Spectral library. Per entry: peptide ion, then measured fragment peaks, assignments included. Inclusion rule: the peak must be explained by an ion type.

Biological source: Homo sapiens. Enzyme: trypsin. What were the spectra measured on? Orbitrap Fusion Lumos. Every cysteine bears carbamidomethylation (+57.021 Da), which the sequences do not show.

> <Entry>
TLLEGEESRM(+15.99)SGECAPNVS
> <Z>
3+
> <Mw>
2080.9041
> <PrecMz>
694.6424
peak	mz	intensity %	annotation
1	102.055	7	imm E
2	106.050	8	y1
3	133.043	11	imm C(cam)
4	187.108	8	y2-H2O
5	187.144	93	a2
6	205.118	15	y2
7	215.139	100	b2
8	283.142	8	APN internal
9	311.172	22	PNV internal
10	328.223	18	b3
11	399.187	17	y4-NH3
12	416.218	20	y4
13	457.266	12	b4
14	718.312	12	b13++
15	798.334	16	b14++
16	825.358	12	b15-NH3++
17	833.361	12	y8
18	882.374	7	b16++
19	1435.628	14	b13
20	1666.705	14	b15
Match confidence: secure, 99%

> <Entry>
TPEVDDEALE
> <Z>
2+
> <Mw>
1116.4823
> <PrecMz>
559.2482
peak	mz	intensity %	annotation
1	102.055	18	imm E
2	130.050	27	y1-H2O
3	148.061	100	y1
4	157.133	6	AL-CO internal
5	171.113	5	a2
6	185.128	7	AL internal
7	199.107	7	b2
8	227.104	14	PE internal
9	261.145	37	y2
10	326.171	15	PEV internal
11	328.152	11	b3
12	427.215	10	b4
13	441.200	24	PEVD internal
14	542.249	11	b5
15	556.225	16	PEVDD internal
16	639.264	5	b6-H2O
17	657.272	21	b6
18	685.268	8	PEVDDE internal
19	768.309	10	b7-H2O
20	786.316	33	b7
21	829.361	7	a8
22	839.343	29	b8-H2O
23	857.354	44	b8
Match confidence: secure, 99%